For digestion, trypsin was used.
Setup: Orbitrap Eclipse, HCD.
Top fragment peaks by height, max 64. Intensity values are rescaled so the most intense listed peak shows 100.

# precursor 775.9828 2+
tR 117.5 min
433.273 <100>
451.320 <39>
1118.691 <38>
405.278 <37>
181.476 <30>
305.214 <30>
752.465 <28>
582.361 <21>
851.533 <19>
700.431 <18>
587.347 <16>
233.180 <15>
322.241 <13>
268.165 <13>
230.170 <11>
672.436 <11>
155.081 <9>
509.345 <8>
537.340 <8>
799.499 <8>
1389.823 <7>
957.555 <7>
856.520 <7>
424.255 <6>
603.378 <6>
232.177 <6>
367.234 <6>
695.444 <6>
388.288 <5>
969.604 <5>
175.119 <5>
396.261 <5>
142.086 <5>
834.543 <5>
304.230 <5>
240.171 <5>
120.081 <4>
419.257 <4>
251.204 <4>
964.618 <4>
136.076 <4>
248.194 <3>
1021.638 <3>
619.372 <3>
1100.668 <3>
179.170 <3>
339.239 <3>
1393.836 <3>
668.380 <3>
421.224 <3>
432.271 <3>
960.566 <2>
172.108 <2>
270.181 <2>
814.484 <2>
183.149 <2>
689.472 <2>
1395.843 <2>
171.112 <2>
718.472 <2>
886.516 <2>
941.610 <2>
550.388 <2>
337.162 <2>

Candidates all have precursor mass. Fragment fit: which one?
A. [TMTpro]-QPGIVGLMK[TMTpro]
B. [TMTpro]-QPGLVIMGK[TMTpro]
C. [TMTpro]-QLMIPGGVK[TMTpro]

The answer is A, [TMTpro]-QPGIVGLMK[TMTpro]. Count the b and y ions that match: 14 for A, 11 for B and 5 for C.

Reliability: 99%
Peak annotations:
155.081,int. PG
171.112,int. GI
268.165,int. PGI
270.181,int. GIV
305.214,cleaved tag
367.234,int. PGIV
405.278,a1
424.255,int. PGIVG
433.273,b1
451.320,y1
537.340,int. PGIVGL
582.361,y2
587.347,b3
672.436,a4
695.444,y3
700.431,b4
752.465,y4
799.499,b5
851.533,y5
856.520,b6
941.610,a7
964.618,y6
969.604,b7
1021.638,y7
1118.691,y8